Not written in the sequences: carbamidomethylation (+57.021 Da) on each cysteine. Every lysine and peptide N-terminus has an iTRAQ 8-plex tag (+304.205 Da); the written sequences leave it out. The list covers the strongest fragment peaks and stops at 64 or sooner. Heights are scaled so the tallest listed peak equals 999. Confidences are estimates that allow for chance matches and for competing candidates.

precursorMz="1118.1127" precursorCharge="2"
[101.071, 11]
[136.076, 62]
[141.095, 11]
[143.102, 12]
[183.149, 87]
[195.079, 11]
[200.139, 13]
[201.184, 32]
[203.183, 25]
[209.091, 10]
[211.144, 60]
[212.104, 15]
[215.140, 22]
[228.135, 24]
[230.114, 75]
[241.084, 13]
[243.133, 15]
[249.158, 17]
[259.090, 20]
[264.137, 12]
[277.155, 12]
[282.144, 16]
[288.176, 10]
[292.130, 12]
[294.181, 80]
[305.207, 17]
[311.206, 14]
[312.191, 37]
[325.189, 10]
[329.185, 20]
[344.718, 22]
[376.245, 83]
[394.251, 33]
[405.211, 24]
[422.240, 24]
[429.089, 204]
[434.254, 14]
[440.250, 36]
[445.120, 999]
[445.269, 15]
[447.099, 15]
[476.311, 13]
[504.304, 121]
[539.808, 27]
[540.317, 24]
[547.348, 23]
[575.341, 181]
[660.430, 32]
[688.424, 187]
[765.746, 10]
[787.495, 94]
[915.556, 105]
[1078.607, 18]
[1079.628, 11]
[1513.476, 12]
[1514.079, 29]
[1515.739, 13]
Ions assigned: 376.245 [b1]; 504.304 [b2]; 575.341 [b3]; 688.424 [b4]; 787.495 [b5]; 915.556 [b6]; 1078.607 [b7]; 230.114 [y3-H2O]; 329.185 [y4-H2O]; 476.311 [a2]; 547.348 [a3]; 660.430 [a4]; 294.181 [int(PLT-H2O)]; 312.191 [int(PLT)]; 405.211 [int(QYL)]; 440.250 [int(PLTQ)]; 101.071 [imm(Q)]; 136.076 [imm(Y)]; 305.207 [whole tag]; 1079.628 [b7 isotope]
Hits:
1. AQALVQYLEEPLTQVAAS	0.90
Mods: only the fixed ones
Explained intensity: 39%
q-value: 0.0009
From protein: Late endosomal/lysosomal adaptor, MAPK and MTOR activator 2 (Lamtor2, A0A1B0GWT7)
Position in protein: 236-253
Observed mass: 2234.211 Da
Residues whose order the peaks leave open: L8-S18

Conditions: Taxonomy: Rattus rattus. Recorded for this sample: material: INS-1E insulinoma cells; strain: INS-1E. Digest: trypsin. Instrument = LTQ Orbitrap Velos; fragmentation = HCD.